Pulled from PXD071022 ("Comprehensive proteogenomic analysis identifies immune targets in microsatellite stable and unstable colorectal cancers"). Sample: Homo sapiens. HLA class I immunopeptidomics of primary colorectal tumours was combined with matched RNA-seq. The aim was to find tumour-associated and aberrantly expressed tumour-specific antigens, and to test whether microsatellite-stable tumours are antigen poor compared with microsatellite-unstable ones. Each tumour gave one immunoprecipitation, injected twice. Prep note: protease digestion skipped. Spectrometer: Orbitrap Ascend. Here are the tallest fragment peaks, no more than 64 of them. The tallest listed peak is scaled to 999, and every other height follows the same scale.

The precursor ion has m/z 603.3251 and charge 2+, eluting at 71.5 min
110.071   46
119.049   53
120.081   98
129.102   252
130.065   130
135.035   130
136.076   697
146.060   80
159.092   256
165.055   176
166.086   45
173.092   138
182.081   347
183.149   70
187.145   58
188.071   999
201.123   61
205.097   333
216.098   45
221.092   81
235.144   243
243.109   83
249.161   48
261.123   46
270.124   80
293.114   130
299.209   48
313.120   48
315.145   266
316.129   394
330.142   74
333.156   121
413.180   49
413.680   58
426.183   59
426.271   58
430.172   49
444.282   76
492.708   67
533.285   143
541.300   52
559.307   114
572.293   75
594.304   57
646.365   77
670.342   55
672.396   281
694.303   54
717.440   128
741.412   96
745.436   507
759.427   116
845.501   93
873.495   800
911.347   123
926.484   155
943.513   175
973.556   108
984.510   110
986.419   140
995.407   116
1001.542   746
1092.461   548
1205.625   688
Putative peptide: YVNRIVQQW - near certain, 99%
PTMs: none | Chemical formula: C56H84N16O14 | Explained intensity: 38% | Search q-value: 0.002 | Order taken from the database: Y1-V2, N3-R4
Peaks accounted for: 205.097 y1 +W, 333.156 y2 +Q, 943.513 y7, 533.285 b4, 646.365 b5 +I, 745.436 b6 +V, 873.495 b7 +Q, 315.145 y2-H2O, 316.129 y2-NH3, 926.484 y7-NH3, 235.144 a2, 717.440 a6, 845.501 a7, 136.076 imm Y, 159.092 imm W
Further peaks fit a co-eluting peptide: KTLTDISNQW/2 at m/z 603.31, with 444.282 b4, 559.307 b5, 672.396 b6, 759.427 b7